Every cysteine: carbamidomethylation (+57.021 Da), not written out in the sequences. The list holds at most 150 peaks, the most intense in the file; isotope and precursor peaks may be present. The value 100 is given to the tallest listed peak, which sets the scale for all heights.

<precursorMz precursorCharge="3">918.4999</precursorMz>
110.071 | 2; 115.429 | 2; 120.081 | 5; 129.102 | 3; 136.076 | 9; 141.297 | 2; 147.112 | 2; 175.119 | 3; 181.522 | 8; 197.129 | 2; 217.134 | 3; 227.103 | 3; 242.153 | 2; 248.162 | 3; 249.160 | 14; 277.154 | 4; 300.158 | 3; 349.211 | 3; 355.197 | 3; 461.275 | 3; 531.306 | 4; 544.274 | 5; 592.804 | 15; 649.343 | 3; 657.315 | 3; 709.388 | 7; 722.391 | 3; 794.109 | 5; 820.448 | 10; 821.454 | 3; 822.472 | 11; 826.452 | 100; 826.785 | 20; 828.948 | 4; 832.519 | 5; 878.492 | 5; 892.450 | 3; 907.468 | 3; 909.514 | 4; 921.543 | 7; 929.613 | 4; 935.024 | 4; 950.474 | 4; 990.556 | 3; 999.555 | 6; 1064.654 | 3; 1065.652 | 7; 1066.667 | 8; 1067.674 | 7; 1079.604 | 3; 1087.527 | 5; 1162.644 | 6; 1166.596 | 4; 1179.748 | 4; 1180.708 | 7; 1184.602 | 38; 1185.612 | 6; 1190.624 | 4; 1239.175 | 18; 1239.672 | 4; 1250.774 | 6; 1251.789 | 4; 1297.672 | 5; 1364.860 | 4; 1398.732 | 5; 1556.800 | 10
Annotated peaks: 110.07 -> Imm-H; 129.10 -> y1-H2O; 136.08 -> Imm-Y; 147.11 -> y1; 248.16 -> y2; 249.16 -> a2; 277.15 -> b2; 349.21 -> y3; 544.27 -> y9²⁺; 592.80 -> y10²⁺; 649.34 -> y11²⁺; 826.45 -> y23³⁺; 826.79 -> y23³⁺ isotope; 950.47 -> y8; 1087.53 -> y9; 1166.60 -> y10-H2O; 1184.60 -> y10; 1185.61 -> y10 isotope; 1190.62 -> y22²⁺; 1239.18 -> y23²⁺; 1239.67 -> y23²⁺ isotope; 1297.67 -> y11; 1398.73 -> y12; 1556.80 -> y14
Interpretation: YLPPSTQVVLVSATLPHEVLEMTTK (confidence 90%)
Modified residues: none
Error: +2.1 ppm
Explained intensity: 60%
Bonds covered: 11 of 24
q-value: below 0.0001
From protein: RNA helicase (TGME49_256770, A0A125YSV6)
Residues: 191-215
Observed mass: 2752.478 Da
Order not fixed by the main ion series: Y1-L2, P4-V11, S12-A13, E18-M22

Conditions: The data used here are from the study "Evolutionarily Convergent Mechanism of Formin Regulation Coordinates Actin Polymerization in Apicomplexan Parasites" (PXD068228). The sample was obtained from Toxoplasma gondii ME49. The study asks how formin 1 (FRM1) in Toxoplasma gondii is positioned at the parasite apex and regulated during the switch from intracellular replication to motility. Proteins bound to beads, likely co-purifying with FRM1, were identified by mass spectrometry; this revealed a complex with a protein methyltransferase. The protease used was trypsin. The instrument used was Orbitrap Eclipse.